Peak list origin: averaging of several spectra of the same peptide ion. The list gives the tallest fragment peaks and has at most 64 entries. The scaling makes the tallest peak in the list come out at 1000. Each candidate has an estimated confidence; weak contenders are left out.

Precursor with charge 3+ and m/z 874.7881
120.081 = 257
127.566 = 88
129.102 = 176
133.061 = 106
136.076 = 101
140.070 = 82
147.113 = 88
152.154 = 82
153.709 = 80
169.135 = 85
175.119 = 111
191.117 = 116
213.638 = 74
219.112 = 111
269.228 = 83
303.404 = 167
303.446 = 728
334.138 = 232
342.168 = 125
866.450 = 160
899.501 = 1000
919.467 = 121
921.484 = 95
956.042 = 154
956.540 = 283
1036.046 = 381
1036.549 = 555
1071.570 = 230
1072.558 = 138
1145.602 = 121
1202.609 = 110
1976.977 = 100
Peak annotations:
m/z 120.08: imm F
m/z 175.12: y1
m/z 191.12: a2
m/z 219.11: b2
m/z 334.14: b3
m/z 899.50: y16++
m/z 956.04: y17++
m/z 956.54: y17++ isotope
m/z 1036.05: y18++
m/z 1036.55: y18++ isotope
m/z 1071.57: y19++
m/z 1202.61: y21++
Best hit: AFDFAC(cam)LPNEGVGLARLEFIINR, 90%
Modified residues: carbamidomethylation on C6; Calculated mass: 2621.3424 Da; Backbone bonds with an ion: 7 of 22; From protein: Phosphoenolpyruvate synthase (ppsA, P23538); Location: 496-518; Protein's organism: Escherichia coli

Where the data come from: In terms of species, the sample is from Escherichia coli. Ions fragmented via HCD.